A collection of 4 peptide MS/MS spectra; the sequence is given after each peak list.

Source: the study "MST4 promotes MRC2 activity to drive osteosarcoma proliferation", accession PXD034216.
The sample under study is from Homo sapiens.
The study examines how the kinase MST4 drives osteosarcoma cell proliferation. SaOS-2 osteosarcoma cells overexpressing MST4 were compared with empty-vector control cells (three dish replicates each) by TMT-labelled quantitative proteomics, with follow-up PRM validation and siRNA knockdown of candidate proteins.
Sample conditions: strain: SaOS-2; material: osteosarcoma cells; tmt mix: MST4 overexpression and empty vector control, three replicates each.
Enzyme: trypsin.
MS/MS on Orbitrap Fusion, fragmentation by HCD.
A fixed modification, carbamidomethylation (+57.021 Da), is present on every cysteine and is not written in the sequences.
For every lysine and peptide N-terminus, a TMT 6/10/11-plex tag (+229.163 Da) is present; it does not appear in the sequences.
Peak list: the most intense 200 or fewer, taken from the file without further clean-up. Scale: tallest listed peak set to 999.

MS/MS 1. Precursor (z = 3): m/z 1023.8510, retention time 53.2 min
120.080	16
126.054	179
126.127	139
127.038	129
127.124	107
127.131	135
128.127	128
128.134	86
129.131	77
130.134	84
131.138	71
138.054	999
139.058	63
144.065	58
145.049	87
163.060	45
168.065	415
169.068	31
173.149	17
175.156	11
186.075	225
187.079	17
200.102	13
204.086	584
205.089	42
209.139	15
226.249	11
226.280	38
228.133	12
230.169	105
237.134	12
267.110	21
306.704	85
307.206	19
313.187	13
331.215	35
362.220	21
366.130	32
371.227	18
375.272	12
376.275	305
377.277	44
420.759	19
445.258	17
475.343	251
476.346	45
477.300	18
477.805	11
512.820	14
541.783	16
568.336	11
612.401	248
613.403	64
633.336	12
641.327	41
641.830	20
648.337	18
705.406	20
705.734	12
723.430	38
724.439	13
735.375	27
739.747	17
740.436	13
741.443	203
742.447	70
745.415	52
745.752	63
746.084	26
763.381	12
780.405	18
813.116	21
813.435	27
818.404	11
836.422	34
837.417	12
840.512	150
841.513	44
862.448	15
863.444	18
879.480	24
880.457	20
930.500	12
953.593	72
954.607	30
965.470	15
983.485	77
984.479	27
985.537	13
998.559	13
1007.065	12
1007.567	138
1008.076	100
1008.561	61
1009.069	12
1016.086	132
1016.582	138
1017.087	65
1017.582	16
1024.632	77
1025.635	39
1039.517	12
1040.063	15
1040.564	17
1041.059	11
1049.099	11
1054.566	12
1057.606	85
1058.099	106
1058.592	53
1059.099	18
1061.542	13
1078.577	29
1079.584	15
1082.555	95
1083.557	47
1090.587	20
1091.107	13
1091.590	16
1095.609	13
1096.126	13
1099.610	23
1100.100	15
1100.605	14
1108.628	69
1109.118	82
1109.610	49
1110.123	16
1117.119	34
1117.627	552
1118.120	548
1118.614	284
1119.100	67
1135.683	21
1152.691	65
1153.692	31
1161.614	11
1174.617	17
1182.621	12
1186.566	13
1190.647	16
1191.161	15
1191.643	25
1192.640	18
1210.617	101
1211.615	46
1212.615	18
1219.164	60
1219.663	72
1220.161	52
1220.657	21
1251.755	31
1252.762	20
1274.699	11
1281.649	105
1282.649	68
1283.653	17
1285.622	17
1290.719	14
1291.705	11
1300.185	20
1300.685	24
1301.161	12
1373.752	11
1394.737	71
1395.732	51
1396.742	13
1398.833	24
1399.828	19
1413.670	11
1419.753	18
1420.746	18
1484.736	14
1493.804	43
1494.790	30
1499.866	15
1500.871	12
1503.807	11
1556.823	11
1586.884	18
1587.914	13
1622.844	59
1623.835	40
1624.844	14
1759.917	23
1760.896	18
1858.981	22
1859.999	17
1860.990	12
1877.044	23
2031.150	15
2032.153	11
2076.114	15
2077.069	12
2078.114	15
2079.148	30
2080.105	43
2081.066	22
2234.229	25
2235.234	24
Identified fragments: 376.28 [y1 +K], 475.34 [y2 +V], 612.40 [y3 +H], 306.70 [y3++], 741.44 [y4 +E], 371.23 [y4++], 840.51 [y5 +V], 420.76 [y5++], 953.59 [y6 +L], 477.30 [y6++], 512.82 [y7++ +A], 1152.69 [y8 +Q], 1251.76 [y9 +V], 1398.83 [y10 +F], 1499.87 [y11 +T], 331.22 [b1 +T], 445.26 [b2 +N], 780.41 [b5 +STF], 879.48 [b6 +V], 1078.58 [b8 +QA], 1191.64 [b9 +L], 1290.72 [b10 +V], 1419.75 [b11 +E], 723.43 [y4-H2O], 362.22 [y4-H2O++], 862.45 [b6-NH3], 1061.54 [b8-NH3], 1174.62 [b9-NH3], 138.05 [HexNAc fragment oxonium], 144.07 [HexNAc fragment oxonium], 168.07 [HexNAc-2H2O oxonium], 186.08 [HexNAc-H2O oxonium], 204.09 [HexNAc oxonium], 745.42 [Y1+++], 813.12 [Y2+++], 1016.09 [Y0++], 1117.63 [Y1++], 1190.65 [Y1+Fuc++], 1219.16 [Y2++], 1300.19 [Y3++], 2031.15 [Y0], 2234.23 [Y1], 200.10 [internal QA], 209.14 [internal HV-CO], 228.13 [internal VQ], 237.13 [internal HV], 267.11 [internal EH], 313.19 [internal QAL], 120.08 [immonium F], 230.17 [cleaved tag], 126.13 [tag reporter], 127.12 [tag reporter], 127.13 [tag reporter], 128.13 [tag reporter], 128.13 [tag reporter], 129.13 [tag reporter], 130.13 [tag reporter], 131.14 [tag reporter], 139.06 [HexNAc fragment oxonium isotope], 169.07 [HexNAc-2H2O oxonium isotope], 187.08 [HexNAc-H2O oxonium isotope], 205.09 [HexNAc oxonium isotope], 307.21 [y3++ isotope], 377.28 [y1 isotope], 476.35 [y2 isotope], 477.81 [y6++ isotope], 613.40 [y3 isotope], 724.44 [y4-H2O isotope], 742.45 [y4 isotope], 745.75 [Y1+++ isotope], 746.08 [Y1+++ 2nd isotope], 841.51 [y5 isotope], 1016.58 [Y0++ isotope], 1017.09 [Y0++ 2nd isotope], 1017.58 [Y0++ 3rd isotope], 1079.58 [b8 isotope], 1118.12 [Y1++ isotope], 1118.61 [Y1++ 2nd isotope], 1153.69 [y8 isotope], 1192.64 [b9 isotope], 1219.66 [Y2++ isotope], 1220.16 [Y2++ 2nd isotope], 1220.66 [Y2++ 3rd isotope], 1252.76 [y9 isotope], 1300.69 [Y3++ isotope], 1399.83 [y10 isotope], 1420.75 [b11 isotope], 1500.87 [y11 isotope], 2032.15 [Y0 isotope], 2235.23 [Y1 isotope]
Peptide call: TN[+1038.3751]STFVQALVEHVK
Reliability: fairly confident
Error: -0.2 ppm
Protein's organism: Homo sapiens

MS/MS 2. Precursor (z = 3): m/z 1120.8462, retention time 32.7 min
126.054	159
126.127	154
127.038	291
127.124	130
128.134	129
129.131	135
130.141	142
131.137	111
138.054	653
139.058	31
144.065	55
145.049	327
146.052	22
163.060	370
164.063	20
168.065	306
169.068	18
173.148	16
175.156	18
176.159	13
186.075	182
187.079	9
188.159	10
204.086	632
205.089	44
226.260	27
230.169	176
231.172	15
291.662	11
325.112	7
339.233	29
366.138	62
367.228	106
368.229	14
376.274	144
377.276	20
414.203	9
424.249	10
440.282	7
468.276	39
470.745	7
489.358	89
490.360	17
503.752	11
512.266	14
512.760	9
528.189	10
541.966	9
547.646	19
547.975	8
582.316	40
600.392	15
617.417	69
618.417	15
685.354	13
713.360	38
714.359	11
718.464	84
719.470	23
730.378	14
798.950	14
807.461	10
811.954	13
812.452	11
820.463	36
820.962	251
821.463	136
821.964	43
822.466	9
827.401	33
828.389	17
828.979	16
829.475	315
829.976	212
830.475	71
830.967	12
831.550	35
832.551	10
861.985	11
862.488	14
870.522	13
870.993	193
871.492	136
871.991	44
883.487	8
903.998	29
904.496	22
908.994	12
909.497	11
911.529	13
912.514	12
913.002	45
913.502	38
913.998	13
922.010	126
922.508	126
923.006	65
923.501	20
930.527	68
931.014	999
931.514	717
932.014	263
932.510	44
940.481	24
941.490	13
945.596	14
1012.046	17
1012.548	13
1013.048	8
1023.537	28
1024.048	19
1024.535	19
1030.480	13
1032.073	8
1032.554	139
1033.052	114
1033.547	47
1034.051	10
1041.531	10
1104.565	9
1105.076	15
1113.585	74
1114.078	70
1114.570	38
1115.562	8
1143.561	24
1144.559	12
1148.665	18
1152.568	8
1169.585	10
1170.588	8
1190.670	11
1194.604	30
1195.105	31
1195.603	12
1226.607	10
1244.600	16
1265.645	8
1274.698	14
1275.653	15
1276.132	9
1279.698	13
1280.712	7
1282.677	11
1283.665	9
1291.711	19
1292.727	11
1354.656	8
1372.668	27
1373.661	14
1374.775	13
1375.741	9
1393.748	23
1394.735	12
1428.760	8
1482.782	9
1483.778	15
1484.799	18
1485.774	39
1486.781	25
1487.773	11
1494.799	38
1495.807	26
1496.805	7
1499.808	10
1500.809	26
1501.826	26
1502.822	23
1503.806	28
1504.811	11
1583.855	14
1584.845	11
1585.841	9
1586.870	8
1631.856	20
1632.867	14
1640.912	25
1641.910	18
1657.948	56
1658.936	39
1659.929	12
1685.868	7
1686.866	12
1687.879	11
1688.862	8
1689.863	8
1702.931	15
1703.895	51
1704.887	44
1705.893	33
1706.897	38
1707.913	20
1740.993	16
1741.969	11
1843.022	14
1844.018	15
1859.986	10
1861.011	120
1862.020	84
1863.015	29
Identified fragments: 376.27 [y1 +K], 489.36 [y2 +L], 617.42 [y3 +Q], 718.46 [y4 +T], 831.55 [y5 +L], 945.60 [y6 +N], 1190.67 [y8 +NM], 1291.71 [y9 +T], 367.23 [b1 +H], 468.28 [b2 +T], 582.32 [b3 +N], 291.66 [b3++], 713.36 [b4 +M], 827.40 [b5 +N], 940.48 [b6 +L], 1041.53 [b7 +T], 1282.68 [b9 +QL], 600.39 [y3-NH3], 1274.70 [y9-NH3], 512.27 [b7-H2O++], 339.23 [a1], 138.05 [HexNAc fragment oxonium], 144.07 [HexNAc fragment oxonium], 168.07 [HexNAc-2H2O oxonium], 186.08 [HexNAc-H2O oxonium], 204.09 [HexNAc oxonium], 366.14 [HexHexNAc oxonium], 528.19 [Hex2HexNAc oxonium], 829.48 [Y0++], 931.01 [Y1++], 1032.55 [Y2++], 1113.59 [Y3++], 1194.60 [Y4++], 1657.95 [Y0], 1861.01 [Y1], 230.17 [cleaved tag], 126.13 [tag reporter], 127.12 [tag reporter], 128.13 [tag reporter], 129.13 [tag reporter], 130.14 [tag reporter], 131.14 [tag reporter], 139.06 [HexNAc fragment oxonium isotope], 169.07 [HexNAc-2H2O oxonium isotope], 187.08 [HexNAc-H2O oxonium isotope], 205.09 [HexNAc oxonium isotope], 231.17 [cleaved tag isotope], 368.23 [b1 isotope], 377.28 [y1 isotope], 490.36 [y2 isotope], 618.42 [y3 isotope], 714.36 [b4 isotope], 719.47 [y4 isotope], 829.98 [Y0++ isotope], 830.48 [Y0++ 2nd isotope], 832.55 [y5 isotope], 931.51 [Y1++ isotope], 932.01 [Y1++ 2nd isotope], 932.51 [Y1++ 3rd isotope], 941.49 [b6 isotope], 1033.05 [Y2++ isotope], 1033.55 [Y2++ 2nd isotope], 1034.05 [Y2++ 3rd isotope], 1114.08 [Y3++ isotope], 1114.57 [Y3++ 2nd isotope], 1195.11 [Y4++ isotope], 1195.60 [Y4++ 2nd isotope], 1862.02 [Y1 isotope], 1863.02 [Y1 2nd isotope]
Peptide call: HTNMN[+1702.5813]LTQLK
Reliability: fairly confident
Error: -1.0 ppm
Protein's organism: Homo sapiens

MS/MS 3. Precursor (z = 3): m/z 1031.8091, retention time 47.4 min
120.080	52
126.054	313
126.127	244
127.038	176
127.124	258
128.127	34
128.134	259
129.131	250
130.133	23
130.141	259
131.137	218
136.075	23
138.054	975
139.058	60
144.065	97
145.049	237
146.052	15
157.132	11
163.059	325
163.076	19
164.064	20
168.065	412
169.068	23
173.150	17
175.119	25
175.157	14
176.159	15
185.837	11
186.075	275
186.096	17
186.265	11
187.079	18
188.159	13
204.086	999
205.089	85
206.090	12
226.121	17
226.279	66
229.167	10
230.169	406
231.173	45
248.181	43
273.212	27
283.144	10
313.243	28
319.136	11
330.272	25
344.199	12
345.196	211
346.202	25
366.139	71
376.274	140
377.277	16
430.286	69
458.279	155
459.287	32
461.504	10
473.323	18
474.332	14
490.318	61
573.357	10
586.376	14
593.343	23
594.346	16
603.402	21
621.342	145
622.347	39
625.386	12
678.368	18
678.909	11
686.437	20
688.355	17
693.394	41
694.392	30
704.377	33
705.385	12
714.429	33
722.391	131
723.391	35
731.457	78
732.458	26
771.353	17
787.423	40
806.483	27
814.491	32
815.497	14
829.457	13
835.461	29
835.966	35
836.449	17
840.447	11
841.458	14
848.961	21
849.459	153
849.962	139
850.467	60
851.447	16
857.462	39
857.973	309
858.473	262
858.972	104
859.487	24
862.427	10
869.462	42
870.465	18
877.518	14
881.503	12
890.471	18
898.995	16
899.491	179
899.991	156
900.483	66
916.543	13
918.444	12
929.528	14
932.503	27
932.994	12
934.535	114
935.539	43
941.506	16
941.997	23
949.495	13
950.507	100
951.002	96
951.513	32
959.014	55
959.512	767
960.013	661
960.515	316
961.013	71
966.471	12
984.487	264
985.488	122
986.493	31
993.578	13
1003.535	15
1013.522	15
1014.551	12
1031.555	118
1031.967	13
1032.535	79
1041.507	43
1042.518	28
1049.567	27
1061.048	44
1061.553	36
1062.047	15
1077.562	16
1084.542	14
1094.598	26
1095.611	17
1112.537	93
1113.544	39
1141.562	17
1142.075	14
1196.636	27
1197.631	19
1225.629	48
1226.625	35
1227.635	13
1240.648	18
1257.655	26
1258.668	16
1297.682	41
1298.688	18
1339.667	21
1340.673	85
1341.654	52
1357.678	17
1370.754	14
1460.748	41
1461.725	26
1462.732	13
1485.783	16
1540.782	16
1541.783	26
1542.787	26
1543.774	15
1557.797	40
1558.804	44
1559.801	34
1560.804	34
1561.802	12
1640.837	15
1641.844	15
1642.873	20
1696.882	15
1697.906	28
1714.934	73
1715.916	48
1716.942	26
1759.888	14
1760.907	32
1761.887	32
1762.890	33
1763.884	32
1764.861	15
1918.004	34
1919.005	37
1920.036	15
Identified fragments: 376.27 [y1 +K], 490.32 [y2 +N], 603.40 [y3 +L], 731.46 [y5 +GA], 1094.60 [y8 +TFD], 1257.66 [y9 +Y], 345.20 [b1 +D], 458.28 [b2 +I], 621.34 [b3 +Y], 722.39 [b4 +T], 869.46 [b5 +F], 984.49 [b6 +D], 1041.51 [b7 +G], 1112.54 [b8 +A], 1225.63 [b9 +L], 1339.67 [b10 +N], 714.43 [y5-NH3], 1077.56 [y8-NH3], 1240.65 [y9-NH3], 704.38 [b4-H2O], 851.45 [b5-H2O], 430.29 [a2], 593.34 [a3], 694.39 [a4], 841.46 [a5], 1084.54 [a8], 1197.63 [a9], 138.05 [HexNAc fragment oxonium], 144.07 [HexNAc fragment oxonium], 168.07 [HexNAc-2H2O oxonium], 186.08 [HexNAc-H2O oxonium], 204.09 [HexNAc oxonium], 366.14 [HexHexNAc oxonium], 857.97 [Y0++], 959.51 [Y1++], 1061.05 [Y2++], 1714.93 [Y0], 1918.00 [Y1], 120.08 [immonium F], 136.08 [immonium Y], 230.17 [cleaved tag], 126.13 [tag reporter], 127.12 [tag reporter], 128.13 [tag reporter], 128.13 [tag reporter], 129.13 [tag reporter], 130.13 [tag reporter], 130.14 [tag reporter], 131.14 [tag reporter], 139.06 [HexNAc fragment oxonium isotope], 169.07 [HexNAc-2H2O oxonium isotope], 187.08 [HexNAc-H2O oxonium isotope], 205.09 [HexNAc oxonium isotope], 206.09 [HexNAc oxonium 2nd isotope], 231.17 [cleaved tag isotope], 346.20 [b1 isotope], 377.28 [y1 isotope], 459.29 [b2 isotope], 594.35 [a3 isotope], 622.35 [b3 isotope], 705.39 [b4-H2O isotope], 723.39 [b4 isotope], 732.46 [y5 isotope], 858.47 [Y0++ isotope], 858.97 [Y0++ 2nd isotope], 870.47 [b5 isotope], 960.01 [Y1++ isotope], 960.52 [Y1++ 2nd isotope], 961.01 [Y1++ 3rd isotope], 985.49 [b6 isotope], 986.49 [b6 2nd isotope], 1042.52 [b7 isotope], 1061.55 [Y2++ isotope], 1062.05 [Y2++ 2nd isotope], 1095.61 [y8 isotope], 1113.54 [b8 isotope], 1226.63 [b9 isotope], 1227.64 [b9 2nd isotope], 1258.67 [y9 isotope], 1919.01 [Y1 isotope]
Peptide call: DIYTFDGALNK carrying about 1378 Da of N-glycan of unsettled composition
Reliability: fairly confident

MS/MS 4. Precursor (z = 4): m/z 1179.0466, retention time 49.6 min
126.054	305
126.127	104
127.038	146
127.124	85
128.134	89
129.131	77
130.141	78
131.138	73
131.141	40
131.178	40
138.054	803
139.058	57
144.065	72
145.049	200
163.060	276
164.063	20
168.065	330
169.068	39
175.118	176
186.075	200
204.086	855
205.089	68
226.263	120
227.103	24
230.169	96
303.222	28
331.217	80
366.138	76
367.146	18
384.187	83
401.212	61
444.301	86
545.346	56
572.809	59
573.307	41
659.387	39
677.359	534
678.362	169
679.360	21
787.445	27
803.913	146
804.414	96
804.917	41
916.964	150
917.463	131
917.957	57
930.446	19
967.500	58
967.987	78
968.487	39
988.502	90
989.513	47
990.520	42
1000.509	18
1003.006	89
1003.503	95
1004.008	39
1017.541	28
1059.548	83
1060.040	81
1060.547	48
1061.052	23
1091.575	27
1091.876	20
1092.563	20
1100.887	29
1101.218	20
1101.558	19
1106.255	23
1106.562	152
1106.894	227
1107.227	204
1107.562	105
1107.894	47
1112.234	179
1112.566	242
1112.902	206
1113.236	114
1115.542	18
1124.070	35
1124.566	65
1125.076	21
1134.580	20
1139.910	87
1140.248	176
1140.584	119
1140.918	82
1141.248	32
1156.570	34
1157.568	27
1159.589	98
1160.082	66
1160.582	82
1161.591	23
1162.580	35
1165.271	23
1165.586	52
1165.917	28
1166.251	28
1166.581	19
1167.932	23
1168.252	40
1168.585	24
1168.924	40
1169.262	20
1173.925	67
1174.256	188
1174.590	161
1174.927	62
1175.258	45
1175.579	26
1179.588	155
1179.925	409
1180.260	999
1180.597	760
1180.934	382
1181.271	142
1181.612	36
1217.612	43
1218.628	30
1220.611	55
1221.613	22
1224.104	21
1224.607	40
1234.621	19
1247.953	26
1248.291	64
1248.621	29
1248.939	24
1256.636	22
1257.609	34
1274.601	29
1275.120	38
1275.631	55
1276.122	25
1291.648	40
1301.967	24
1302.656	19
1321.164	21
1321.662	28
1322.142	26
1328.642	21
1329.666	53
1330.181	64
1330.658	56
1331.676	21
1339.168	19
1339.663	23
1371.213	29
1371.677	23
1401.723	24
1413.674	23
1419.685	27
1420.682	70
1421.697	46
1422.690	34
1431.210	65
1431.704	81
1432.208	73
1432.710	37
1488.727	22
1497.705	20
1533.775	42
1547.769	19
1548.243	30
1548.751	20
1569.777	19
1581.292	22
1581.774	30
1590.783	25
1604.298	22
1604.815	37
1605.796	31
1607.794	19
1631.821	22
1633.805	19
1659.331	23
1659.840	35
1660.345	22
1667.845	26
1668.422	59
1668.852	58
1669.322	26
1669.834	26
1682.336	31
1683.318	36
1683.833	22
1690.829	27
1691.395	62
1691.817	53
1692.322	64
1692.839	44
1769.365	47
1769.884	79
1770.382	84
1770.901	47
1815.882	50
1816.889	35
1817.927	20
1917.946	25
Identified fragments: 175.12 [y1 +R], 401.21 [y3 +PE], 677.36 [y5 +YL], 988.50 [y8 +PVD], 572.81 [y9++ +R], 803.91 [y13++], 916.96 [y15++ +PE], 967.50 [y16++ +T], 1003.01 [y17++ +A], 1059.55 [y18++ +L], 1124.07 [y19++ +E], 1159.59 [y20++ +A], 1224.10 [y21++ +E], 331.22 [b1 +T], 444.30 [b2 +L], 545.35 [b3 +T], 659.39 [b4 +N], 787.45 [b5 +Q], 1017.54 [b7 +TE], 1217.61 [b9 +AE], 1401.72 [b11 +LA], 1329.67 [b22++], 384.19 [y3-NH3], 1256.64 [y10-NH3], 1419.69 [y11-NH3], 1815.88 [y15-NH3], 1165.59 [b19-NH3++], 1321.16 [b22-NH3++], 303.22 [a1], 138.05 [HexNAc fragment oxonium], 144.07 [HexNAc fragment oxonium], 168.07 [HexNAc-2H2O oxonium], 186.08 [HexNAc-H2O oxonium], 204.09 [HexNAc oxonium], 366.14 [HexHexNAc oxonium], 1112.23 [Y0+++], 1667.85 [Y0++], 1769.37 [Y1++], 227.10 [internal PE], 230.17 [cleaved tag], 126.13 [tag reporter], 127.12 [tag reporter], 128.13 [tag reporter], 129.13 [tag reporter], 130.14 [tag reporter], 131.14 [tag reporter], 131.14 [tag reporter], 139.06 [HexNAc fragment oxonium isotope], 169.07 [HexNAc-2H2O oxonium isotope], 205.09 [HexNAc oxonium isotope], 573.31 [y9++ isotope], 678.36 [y5 isotope], 679.36 [y5 2nd isotope], 804.41 [y13++ isotope], 804.92 [y13++ 2nd isotope], 917.46 [y15++ isotope], 917.96 [y15++ 2nd isotope], 989.51 [y8 isotope], 990.52 [y8 2nd isotope], 1003.50 [y17++ isotope], 1004.01 [y17++ 2nd isotope], 1112.57 [Y0+++ isotope], 1112.90 [Y0+++ 2nd isotope], 1113.24 [Y0+++ 3rd isotope], 1124.57 [y19++ isotope], 1125.08 [y19++ 2nd isotope], 1160.08 [y20++ isotope], 1160.58 [y20++ 2nd isotope], 1224.61 [y21++ isotope], 1321.66 [b22-NH3++ isotope], 1816.89 [y15-NH3 isotope]
Peptide call: TLTN[+1378.4757]QTEAELATPEGIYERPVDYLPER
Reliability: fairly confident
Error: -2.4 ppm
Protein's organism: Homo sapiens